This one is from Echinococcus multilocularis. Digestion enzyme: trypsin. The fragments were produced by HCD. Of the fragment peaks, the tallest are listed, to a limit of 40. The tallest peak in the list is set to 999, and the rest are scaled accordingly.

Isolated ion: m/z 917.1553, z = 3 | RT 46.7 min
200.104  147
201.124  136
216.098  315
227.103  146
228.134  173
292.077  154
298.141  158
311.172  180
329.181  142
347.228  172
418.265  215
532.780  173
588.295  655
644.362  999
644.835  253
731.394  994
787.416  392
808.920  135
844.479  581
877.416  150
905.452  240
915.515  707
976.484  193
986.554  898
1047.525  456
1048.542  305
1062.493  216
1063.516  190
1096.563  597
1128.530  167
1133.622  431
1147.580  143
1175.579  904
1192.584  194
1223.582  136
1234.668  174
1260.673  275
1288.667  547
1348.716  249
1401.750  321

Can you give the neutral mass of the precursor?
Mass (neutral) 2748.444 Da, computed as (m/z − 1.00728) × 3.

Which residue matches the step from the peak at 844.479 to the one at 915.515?
Observed 71.036, residue mass 71.037, matched to alanine (A).

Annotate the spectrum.
  644.362 y(6)
  731.394 y(7)
  1175.579 b(11)
  986.554 y(10)
  915.515 y(9)
  588.295 b(11)++
  844.479 y(8)
  1288.667 b(12)
  1047.525 b(10)
  1133.622 y(11)
  1401.750 b(13)
  216.098 int(NT)
  1260.673 a(12)
  644.835 b(12)++
  1348.716 y(13)
  905.452 b(8)
  418.265 y(4)
  976.484 b(9)
  311.172 int(LNT-H2O)
  1234.668 y(12)
  228.134 int(LN)
  347.228 y(3)
  298.141 int(PEA)
  200.104 int(AQ)
  227.103 int(PE)
  1147.580 a(11)
  329.181 int(LNT)
  201.124 y(4)-NH3++
  808.920 b(15)++

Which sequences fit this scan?
IGQTYRGEAAQILNTFAALSPEASLK 0.99

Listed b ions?
b8, b9, b10, b11, b12, b13 and b15.